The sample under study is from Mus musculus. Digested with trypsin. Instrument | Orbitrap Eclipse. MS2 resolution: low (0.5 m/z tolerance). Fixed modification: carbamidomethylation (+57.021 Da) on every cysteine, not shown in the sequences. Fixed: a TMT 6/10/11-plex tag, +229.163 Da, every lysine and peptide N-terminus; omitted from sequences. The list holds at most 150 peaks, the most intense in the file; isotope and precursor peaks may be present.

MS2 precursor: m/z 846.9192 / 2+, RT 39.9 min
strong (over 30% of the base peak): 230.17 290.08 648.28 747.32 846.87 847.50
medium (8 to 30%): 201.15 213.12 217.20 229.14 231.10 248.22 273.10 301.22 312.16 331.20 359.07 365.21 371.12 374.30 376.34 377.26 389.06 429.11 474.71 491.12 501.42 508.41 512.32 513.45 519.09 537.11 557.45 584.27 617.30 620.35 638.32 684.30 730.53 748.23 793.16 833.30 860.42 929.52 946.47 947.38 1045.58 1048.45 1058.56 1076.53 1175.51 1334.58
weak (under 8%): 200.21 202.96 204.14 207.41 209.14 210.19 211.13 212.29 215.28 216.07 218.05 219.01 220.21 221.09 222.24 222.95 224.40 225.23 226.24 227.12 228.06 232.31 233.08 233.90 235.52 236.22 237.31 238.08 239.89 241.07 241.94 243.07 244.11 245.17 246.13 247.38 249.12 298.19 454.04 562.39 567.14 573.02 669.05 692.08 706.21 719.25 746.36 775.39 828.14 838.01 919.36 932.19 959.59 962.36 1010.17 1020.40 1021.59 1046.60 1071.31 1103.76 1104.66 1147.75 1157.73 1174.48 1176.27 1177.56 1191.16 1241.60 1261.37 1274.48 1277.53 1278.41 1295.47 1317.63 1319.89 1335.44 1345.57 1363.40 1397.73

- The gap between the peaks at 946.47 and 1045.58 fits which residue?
  The gap comes to 99.11. The residue that fits is valine (V), residue mass 99.07.

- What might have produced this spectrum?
    ECEVLSEVVEDR (confident)

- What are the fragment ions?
  273.10 y2-NH3 | 290.08 y2 | 331.20 a1 | 359.07 b1 | 491.12 a2 | 519.09 b2 | 617.30 y5 | 620.35 a3 | 648.28 b3 | 719.25 a4 | 746.36 y6 | 747.32 b4 | 748.23 b4 isotope | 833.30 y7 | 838.01 precursor-H2O++ | 860.42 b5 | 946.47 y8 | 947.38 b6 | 1045.58 y9 | 1046.60 y9 isotope | 1048.45 a7 | 1058.56 b7-H2O | 1076.53 b7 | 1174.48 y10 | 1175.51 b8 | 1274.48 b9 | 1317.63 y11-NH3 | 1334.58 y11 | 1335.44 y11 isotope

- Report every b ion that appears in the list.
  b1, b2, b3, b4, b5, b6, b7, b8 and b9.

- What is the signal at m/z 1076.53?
  The peak at m/z 1076.53 comes from b7, that is, the first 7 residues (ECEVLSE), charge 1+.

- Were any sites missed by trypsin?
  No missed cleavages.